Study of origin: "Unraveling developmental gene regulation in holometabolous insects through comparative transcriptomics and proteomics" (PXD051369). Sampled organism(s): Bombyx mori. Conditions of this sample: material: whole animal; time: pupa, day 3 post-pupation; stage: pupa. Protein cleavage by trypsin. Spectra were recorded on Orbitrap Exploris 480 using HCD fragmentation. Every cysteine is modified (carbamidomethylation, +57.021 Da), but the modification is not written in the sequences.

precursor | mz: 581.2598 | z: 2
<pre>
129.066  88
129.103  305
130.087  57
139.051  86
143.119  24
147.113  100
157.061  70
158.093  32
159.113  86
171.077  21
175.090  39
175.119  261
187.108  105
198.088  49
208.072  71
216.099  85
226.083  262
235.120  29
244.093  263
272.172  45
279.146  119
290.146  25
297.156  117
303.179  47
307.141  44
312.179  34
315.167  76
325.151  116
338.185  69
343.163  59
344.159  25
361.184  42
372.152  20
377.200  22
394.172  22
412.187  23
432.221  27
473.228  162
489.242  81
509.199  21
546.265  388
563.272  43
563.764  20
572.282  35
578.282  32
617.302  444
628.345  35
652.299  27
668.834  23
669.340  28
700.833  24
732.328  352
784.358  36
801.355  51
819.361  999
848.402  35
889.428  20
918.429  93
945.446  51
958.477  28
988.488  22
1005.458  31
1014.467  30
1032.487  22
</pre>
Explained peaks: 175.119 is y1, 290.146 is y2, 361.184 is y3, 432.221 is y4, 489.242 is y5, 546.265 is y6, 617.302 is y7, 732.328 is y8, 819.361 is y9, 918.429 is y10, 1005.458 is y11, 157.061 is b2, 244.093 is b3, 343.163 is b4, 158.093 is y1-NH3, 344.159 is y3-NH3, 801.355 is y9-H2O, 139.051 is b2-H2O, 226.083 is b3-H2O, 325.151 is b4-H2O, 412.187 is b5-H2O, 129.066 is a2, 216.099 is a3, 315.167 is a4, 159.113 is internal SV-CO, 187.108 is internal SV
Best match: [+42.0106]-GGSVSDAGGAADR (85%) or another sequence or form (15%)
PTMs: acetylation on the N-terminus
Calculated monoisotopic mass: 1160.5058 Da
Mass error: -0.6 ppm
Share of listed intensity explained: 68%
Backbone bonds with an ion: 11 of 12
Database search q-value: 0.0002
Protein match: vesicle-fusing ATPase (ter94, Q2V0H5)
Species: Bombyx mori
Order taken from the database: G1-G2